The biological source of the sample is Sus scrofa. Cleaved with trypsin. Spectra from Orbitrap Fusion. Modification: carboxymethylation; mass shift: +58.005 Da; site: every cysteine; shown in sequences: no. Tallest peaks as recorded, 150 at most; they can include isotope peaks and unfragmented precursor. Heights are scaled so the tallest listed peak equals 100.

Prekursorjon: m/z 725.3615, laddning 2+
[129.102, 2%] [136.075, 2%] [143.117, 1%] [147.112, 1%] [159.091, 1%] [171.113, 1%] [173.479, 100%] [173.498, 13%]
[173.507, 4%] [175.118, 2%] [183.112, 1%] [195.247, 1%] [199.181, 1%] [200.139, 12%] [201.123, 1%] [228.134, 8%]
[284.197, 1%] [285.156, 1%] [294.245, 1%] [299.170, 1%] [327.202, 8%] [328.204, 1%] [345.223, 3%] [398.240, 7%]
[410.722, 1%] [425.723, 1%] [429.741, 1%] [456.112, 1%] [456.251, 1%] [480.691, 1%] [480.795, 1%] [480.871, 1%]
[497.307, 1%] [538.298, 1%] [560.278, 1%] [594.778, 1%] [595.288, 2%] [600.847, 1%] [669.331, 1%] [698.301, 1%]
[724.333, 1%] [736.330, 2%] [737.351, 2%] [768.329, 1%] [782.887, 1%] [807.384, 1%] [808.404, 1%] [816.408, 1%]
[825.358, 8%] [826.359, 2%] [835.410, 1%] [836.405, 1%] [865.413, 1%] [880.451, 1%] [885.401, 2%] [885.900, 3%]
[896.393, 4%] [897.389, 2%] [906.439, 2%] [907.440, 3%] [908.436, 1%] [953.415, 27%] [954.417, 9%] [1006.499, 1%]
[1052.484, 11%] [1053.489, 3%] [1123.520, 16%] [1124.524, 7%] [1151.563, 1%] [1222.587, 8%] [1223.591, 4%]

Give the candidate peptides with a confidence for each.
NIVAVGAGFCDGLR
Match probability: 99%

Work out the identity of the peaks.
int VA-CO 143.12
int VA 171.11
y1 175.12
a2 200.14
b2 228.13
int IVA 284.20
int VGAG 285.16
int AVGA 299.17
b3 327.20
b3 M+1 328.20
y3 345.22
b4 398.24
b5 497.31
y6 768.33
y7 825.36
y7 M+1 826.36
y8 896.39
y8 M+1 897.39
y9 953.42
y9 M+1 954.42
y10 1052.48
y10 M+1 1053.49
y11 1123.52
y11 M+1 1124.52
y12 1222.59
y12 M+1 1223.59

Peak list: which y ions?
y1, y3, y6, y7, y8, y9, y10, y11 and y12.

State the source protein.
Glycerol-3-phosphate dehydrogenase [NAD(+)] (GPD1L, A0A8D1BRW0), residues 236 to 249 (shared; other genes: 3).

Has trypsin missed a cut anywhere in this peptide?
The peptide contains none.

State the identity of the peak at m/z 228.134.
The annotation at m/z 228.134 is b2, which stands for the first 2 residues (NI), charge 1+.